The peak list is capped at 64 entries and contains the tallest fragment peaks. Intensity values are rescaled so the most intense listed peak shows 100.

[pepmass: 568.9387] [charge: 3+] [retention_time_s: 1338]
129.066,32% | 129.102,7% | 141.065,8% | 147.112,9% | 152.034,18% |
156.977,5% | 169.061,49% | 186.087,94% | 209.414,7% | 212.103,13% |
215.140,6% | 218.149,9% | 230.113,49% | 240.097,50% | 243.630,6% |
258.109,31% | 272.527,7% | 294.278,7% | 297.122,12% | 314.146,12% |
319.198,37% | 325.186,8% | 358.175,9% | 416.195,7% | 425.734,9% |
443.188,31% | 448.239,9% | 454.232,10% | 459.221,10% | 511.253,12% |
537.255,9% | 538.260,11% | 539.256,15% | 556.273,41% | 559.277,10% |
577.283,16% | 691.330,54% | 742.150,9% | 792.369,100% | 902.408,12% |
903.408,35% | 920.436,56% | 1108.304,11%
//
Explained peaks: y1+ +K 147.112 | y2+ +A 218.149 | y3+ +T 319.198 | y4+ +E 448.239 | y5+ +E 577.283 | y6+ +N 691.330 | y7+ +T 792.369 | y8+ +Q 920.436 | b2+ +GQ 186.087 | b3+ +Q 314.146 | b4+ +E 443.188 | b5+ +L 556.273 | y1-H2O+ 129.102 | y5-H2O+ 559.277 | y8-NH3+ 903.408 | b2-NH3+ 169.061 | b3-NH3+ 297.122 | b5-H2O+ 538.260 | int. TQ-H2O 212.103 | int. LT 215.140 | int. TQ 230.113 | int. QE-H2O 240.097 | int. QE 258.109 | int. TQQT 459.221
Peptide: GQQELTQQTNEETAK
Estimated probability: 99%
Other possibilities: none
Modifications: none
Error: -1.1 ppm
Share of listed intensity explained: 79%
Bond coverage: 12 of 14
Protein match: Cingulin-like protein 1 (CGNL1, Q0VF96)
Order not fixed by the main ion series: G1-Q2, T6-Q7

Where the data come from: In terms of species, the sample is from Homo sapiens. Digestion of the proteins employed trypsin. The spectra were recorded with HCD fragmentation.